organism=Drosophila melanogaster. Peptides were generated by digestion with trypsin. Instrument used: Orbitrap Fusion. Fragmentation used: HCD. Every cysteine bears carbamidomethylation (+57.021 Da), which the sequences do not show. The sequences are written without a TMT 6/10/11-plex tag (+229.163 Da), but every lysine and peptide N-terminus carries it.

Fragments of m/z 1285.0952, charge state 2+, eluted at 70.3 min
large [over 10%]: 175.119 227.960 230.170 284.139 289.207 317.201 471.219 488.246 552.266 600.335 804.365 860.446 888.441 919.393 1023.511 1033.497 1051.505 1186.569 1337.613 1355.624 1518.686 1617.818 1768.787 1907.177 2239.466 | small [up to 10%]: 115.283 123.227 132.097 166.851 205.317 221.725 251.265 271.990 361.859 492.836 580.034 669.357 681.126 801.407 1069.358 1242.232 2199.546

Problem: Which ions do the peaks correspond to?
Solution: y1 = 175.12; y4 = 488.25; y7 = 804.37; y8 = 919.39; y12 = 1355.62; y13 = 1518.69; y15 = 1768.79; b1 = 317.20; b3 = 600.34; b5 = 801.41; b6 = 888.44; b7 = 1051.51; y4-NH3 = 471.22; y12-H2O = 1337.61; b4-H2O = 669.36; b7-H2O = 1033.50; a1 = 289.21; a6 = 860.45; a7 = 1023.51; PW internal = 284.14; PPLED internal = 552.27; intact tag = 230.17

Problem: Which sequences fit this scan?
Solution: SPWSNSYYPPLEDGQMPSER (high, 99%)

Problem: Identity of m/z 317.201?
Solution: Ion: b1. m/z: 317.201. Corresponds to the first residue (S), charge 1+.

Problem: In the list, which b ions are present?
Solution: b1, b3, b5, b6 and b7.

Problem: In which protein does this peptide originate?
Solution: F-actin-capping protein subunit beta (cpb, P48603), residues 73 to 92.

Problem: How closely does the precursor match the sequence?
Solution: By calculation the m/z is 1285.0970, which means an error of -1.4 ppm.